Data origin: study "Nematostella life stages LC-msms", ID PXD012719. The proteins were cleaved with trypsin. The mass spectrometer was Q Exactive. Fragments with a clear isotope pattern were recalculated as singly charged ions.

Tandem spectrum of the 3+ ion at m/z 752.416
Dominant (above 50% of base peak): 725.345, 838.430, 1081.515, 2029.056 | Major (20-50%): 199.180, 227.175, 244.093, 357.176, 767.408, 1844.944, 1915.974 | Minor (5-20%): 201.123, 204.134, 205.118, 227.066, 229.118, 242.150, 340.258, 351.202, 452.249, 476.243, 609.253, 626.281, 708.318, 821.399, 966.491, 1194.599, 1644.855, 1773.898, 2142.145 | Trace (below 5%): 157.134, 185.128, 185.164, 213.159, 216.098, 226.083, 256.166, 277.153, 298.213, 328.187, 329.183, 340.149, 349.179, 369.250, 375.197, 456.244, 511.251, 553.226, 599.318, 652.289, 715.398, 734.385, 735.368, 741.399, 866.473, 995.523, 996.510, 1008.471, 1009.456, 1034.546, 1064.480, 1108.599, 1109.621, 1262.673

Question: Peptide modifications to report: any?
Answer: No.

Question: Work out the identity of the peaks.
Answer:
a2 199.18
y2 204.13
b2 227.18
IAA internal 256.17
LIA internal 298.21
b3 340.26
y3 351.20
LIAA internal 369.25
y7-H2O++ 375.20
y4 452.25
y5 599.32
y14++ 741.40
y7 767.41
y8 866.47
y9 995.52
y10 1108.60
y15 1644.86
y16 1773.90
y17 1844.94
y18 1915.97
y19 2029.06
y20 2142.15

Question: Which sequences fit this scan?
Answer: ILIAAEYSGTKIEVPAFTFGK
Estimated confidence: 0.99
Competing matches: none found

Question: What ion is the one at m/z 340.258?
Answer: m/z 340.258 represents b3, namely the first 3 residues (ILI), charge 1+.

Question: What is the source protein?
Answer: Elongation factor 1-gamma (NEMVEDRAFT_v1g178546, A7RIW1), residues 18 to 38.